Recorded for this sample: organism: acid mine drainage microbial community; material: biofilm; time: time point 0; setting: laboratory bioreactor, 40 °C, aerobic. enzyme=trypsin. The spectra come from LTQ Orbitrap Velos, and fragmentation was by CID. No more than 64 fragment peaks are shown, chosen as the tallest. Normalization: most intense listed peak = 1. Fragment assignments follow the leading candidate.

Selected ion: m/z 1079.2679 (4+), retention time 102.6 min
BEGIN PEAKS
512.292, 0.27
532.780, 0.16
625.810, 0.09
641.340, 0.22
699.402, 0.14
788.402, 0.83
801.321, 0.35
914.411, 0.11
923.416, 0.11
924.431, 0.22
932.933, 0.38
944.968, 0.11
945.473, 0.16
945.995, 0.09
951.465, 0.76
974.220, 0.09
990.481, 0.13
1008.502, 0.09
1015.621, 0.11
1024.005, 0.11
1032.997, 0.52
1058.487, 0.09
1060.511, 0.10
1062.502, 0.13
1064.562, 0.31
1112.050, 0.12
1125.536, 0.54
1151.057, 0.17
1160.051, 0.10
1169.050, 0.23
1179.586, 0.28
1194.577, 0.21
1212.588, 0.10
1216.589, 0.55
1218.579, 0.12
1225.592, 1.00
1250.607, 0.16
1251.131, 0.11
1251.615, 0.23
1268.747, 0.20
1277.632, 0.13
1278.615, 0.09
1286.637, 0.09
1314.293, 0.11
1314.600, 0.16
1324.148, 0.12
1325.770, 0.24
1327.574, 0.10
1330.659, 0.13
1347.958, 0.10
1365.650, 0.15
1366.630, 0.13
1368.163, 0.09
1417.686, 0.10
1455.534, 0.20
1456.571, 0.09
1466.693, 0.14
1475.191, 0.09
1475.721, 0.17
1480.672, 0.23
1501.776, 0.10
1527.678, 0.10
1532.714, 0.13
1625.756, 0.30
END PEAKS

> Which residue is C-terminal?
Arginine [R].

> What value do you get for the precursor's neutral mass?
Computed: 4313.042 Da. Method: (m/z − 1.00728) × 4.

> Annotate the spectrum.
512.292	y4
532.780	y8++
625.810	y10++
641.340	y5
788.402	y6
923.416	b7
924.431	y16-NH3++
932.933	y16++
945.473	b26+++
951.465	y7
1024.005	y18-H2O++
1032.997	y18++
1064.562	y8
1125.536	b20++
1151.057	y20++
1160.051	b21-H2O++
1169.050	b21++
1179.586	y9
1194.577	y21++
1216.589	b22-H2O++
1225.592	b22++
1250.607	y10
1251.131	y22++
1251.615	y10 iso1
1277.632	y23-H2O++
1286.637	y23++
1327.574	b11
1365.650	y11
1368.163	b25++
1417.686	b26++
1466.693	b27-NH3++
1475.191	b27++
1480.672	y12
1527.678	b13
1532.714	b28++
1625.756	b30++

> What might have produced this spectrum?
FFEDRVESSTESLQSALSHVSLPSTVDDADLYFEHTVR
Reliability: 99%

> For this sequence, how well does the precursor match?
The theoretical value, m/z 1079.2673, yields a relative error of +0.6 ppm.

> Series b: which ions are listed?
b7, b11, b13, b20, b21, b22, b25, b26, b27, b28 and b30.

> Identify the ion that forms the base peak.
That's b22++ at m/z 1225.592, in other words the first 22 residues (FFEDRVESSTESLQSALSHVSL), charge 2+.

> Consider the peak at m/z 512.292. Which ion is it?
The peak at m/z 512.292 belongs to y4, i.e. the last 4 residues (HTVR), charge 1+.